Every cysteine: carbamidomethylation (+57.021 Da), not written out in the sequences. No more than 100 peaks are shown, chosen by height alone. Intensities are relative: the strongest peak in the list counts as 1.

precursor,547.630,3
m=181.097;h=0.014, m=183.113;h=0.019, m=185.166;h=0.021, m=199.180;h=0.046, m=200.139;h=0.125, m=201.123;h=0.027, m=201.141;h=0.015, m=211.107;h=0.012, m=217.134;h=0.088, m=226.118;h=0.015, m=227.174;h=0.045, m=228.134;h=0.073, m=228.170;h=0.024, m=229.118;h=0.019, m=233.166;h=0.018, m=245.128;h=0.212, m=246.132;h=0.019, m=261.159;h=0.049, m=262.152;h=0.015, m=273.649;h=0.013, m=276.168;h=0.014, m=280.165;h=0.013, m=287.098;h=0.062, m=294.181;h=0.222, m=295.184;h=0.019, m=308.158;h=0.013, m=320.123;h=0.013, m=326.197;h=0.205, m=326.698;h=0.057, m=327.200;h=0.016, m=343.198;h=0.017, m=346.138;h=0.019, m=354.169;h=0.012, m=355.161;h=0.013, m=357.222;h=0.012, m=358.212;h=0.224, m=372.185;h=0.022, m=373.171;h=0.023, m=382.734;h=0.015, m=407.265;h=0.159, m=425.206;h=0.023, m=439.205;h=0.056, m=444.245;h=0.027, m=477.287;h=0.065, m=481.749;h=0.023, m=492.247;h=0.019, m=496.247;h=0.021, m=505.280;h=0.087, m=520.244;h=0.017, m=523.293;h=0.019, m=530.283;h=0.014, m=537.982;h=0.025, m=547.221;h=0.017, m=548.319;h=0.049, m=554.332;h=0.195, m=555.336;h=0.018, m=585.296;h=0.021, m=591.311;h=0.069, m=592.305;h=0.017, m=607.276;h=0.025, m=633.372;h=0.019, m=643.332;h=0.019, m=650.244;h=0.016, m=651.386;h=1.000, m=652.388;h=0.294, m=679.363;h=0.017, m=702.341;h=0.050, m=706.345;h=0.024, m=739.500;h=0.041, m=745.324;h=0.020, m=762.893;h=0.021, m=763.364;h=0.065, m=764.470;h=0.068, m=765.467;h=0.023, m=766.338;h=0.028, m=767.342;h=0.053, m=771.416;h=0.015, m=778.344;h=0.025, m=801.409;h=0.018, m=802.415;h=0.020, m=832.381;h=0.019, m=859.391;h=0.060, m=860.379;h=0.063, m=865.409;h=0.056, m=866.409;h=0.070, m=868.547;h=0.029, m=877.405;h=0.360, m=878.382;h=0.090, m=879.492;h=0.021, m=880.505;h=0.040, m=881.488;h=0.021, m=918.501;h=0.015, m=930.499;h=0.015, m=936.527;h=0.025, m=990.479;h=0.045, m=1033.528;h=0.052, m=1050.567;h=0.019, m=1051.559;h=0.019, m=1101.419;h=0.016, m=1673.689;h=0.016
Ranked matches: {"VKDTFN[Deamidated]GNLPFLFK": 0.75, "VKDTFNGN[Deamidated]LPFLFK": 0.20}
Taxon: Homo sapiens
Fragment annotation for the first candidate: y2 +FK (294.18); y3 +L (407.27); y4 +F (554.33); y5 +P (651.39); y5++ (326.20); y6 +L (764.47); y6++ (382.73); y9 +N[Deamidated]GN (1050.57); b2 +VK (228.17); b3 +D (343.20); b4 +T (444.25); b5 +F (591.31); b6 +N[Deamidated] (706.35); b7 +G (763.36); b8 +N (877.41); b8++ (439.21); b9 +L (990.48); y2-H2O (276.17); y8-NH3 (918.50); y9-NH3 (1033.53); y13-NH3++ (762.89); b8-H2O (859.39); b8-NH3 (860.38); int. NL-CO (200.14); int. PF-CO (217.13); int. NL (228.13); int. FL-CO (233.17); int. PF (245.13); int. FL (261.16); int. N[Deamidated]GN (287.10); int. FN[Deamidated]G (320.12); int. LPF (358.21); int. KDTF (492.25); int. PFLF (505.28); int. NL-CO isotope (201.14); int. PF isotope (246.13); y2 isotope (295.18); y5++ isotope (326.70); y5++ 2nd isotope (327.20); y4 isotope (555.34); y5 isotope (652.39); y6 isotope (765.47)

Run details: Organism of origin: Homo sapiens. Sample details: material: exosomes (extracellular vesicles) from AML blasts; clinical group: acute myeloid leukemia; method: LC-MS/MS, Q Exactive. Digestion of the proteins employed trypsin. Fragmentation was carried out by HCD.